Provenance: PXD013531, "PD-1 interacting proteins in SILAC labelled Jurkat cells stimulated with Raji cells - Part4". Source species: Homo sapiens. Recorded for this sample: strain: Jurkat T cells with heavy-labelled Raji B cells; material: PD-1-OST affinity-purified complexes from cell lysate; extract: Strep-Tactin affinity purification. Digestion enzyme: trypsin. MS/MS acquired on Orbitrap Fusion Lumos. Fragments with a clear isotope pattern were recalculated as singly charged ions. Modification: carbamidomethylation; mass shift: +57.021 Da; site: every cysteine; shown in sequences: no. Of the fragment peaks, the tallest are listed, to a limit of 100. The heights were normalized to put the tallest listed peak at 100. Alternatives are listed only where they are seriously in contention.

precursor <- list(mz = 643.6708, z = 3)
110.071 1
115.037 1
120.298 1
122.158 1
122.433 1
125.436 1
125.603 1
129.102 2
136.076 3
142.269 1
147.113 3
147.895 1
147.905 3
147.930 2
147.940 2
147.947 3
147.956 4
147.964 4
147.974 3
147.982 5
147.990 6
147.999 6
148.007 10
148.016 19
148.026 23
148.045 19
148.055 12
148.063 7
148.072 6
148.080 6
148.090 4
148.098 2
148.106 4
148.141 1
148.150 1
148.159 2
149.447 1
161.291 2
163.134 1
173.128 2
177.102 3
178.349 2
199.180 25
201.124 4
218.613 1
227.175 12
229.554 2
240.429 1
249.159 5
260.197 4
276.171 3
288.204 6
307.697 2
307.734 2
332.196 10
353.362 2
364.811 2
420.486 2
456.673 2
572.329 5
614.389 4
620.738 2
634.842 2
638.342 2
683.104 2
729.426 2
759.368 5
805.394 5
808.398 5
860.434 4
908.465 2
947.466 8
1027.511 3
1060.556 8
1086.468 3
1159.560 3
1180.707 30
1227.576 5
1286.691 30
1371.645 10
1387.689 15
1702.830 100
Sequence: no peptide assigned
Precursor neutral mass: 1927.991 Da